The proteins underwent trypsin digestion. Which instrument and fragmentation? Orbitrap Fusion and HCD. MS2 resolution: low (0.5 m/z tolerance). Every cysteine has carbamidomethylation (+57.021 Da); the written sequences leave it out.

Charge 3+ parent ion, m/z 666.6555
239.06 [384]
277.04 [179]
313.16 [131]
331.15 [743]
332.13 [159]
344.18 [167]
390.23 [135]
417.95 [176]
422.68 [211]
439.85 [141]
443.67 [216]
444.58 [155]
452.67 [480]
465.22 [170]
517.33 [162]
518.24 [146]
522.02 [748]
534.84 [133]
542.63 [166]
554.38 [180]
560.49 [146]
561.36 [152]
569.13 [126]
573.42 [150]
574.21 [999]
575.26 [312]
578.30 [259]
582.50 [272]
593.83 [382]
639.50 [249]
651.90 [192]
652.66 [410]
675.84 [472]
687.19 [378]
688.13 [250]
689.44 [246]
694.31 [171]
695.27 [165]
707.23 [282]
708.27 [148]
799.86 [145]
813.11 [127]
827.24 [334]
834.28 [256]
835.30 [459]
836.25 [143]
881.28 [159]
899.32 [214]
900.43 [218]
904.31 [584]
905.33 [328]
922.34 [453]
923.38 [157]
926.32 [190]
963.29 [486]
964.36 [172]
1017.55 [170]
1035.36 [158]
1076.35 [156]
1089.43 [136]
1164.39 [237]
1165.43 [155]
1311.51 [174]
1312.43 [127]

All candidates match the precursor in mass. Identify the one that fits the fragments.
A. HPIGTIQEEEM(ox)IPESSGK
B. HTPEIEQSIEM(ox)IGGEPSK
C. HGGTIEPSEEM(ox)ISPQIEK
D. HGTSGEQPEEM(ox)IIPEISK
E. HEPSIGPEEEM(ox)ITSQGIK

B, namely HTPEIEQSIEM(ox)IGGEPSK. The number of matched b and y ions is 2 for A, 21 for B, 3 for C, 9 for D and 2 for E.

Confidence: very high, 99%
Peak identities: y6+ 574.21, y3+ 331.15, b8-H2O+ 904.31, y9+ 963.29, b7+ 835.30, b8+ 922.34, b2+ 239.06, y7+ 687.19, b8-H2O+ isotope 905.33, y6+ isotope 575.26, b6+ 707.23, y11++ or b10++ 582.50, b5+ 578.30, y8+ 834.28, b10+ 1164.39, b17++ 926.32, b11+ 1311.51, y9+ isotope 964.36, b4+ 465.22, y7++ 344.18, b9+ 1035.36, b8+ isotope 923.38, y10+ 1076.35, b10+ isotope 1165.43, b6+ isotope 708.27, b7+ isotope 836.25, b11+ isotope 1312.43